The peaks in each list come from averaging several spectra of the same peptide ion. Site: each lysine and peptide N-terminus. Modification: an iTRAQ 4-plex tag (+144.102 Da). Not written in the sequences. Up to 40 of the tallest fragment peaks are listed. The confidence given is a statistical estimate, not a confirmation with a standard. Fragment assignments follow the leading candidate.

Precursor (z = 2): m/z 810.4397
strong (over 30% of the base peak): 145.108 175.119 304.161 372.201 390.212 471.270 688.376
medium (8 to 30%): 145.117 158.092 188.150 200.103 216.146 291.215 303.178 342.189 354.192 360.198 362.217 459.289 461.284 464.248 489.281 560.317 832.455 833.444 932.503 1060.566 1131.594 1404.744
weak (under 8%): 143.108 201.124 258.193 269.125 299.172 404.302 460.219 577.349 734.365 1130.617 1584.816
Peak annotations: y1 at 175.12 | y2 at 304.16 | y6 at 734.37 | y7 at 833.44 | y8 at 932.50 | y9 at 1060.57 | y10 at 1131.59 | y13 at 1404.74 | b1 at 216.15 | b2 at 303.18 | b3 at 390.21 | b4 at 489.28 | b5 at 560.32 | b6 at 688.38 | y1-NH3 at 158.09 | b3-H2O at 372.20 | b4-H2O at 471.27 | a1 at 188.15 | a3 at 362.22 | a4 at 461.28 | internal AQ at 200.10 | internal VT at 201.12 | internal VAQ at 299.17 | tag ion at 145.11
Likeliest peptide: ASSVAQVVTSLQ(deam)ER (99%)
Modifications: deamidation on Q12
Elemental formula: C65[13C]3H118N19[15N]O25
Monoisotopic mass: 1618.8648 Da
Explained intensity: 81%
Bonds covered: 10 of 13
From protein: ATP synthase subunit alpha, chloroplastic (atpA, P56757)
Position in protein: 203-216
Species: Arabidopsis thaliana
Order not shown by the fragments: T9-Q12

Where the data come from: Organism of origin: Arabidopsis thaliana. Peptides were fragmented with HCD.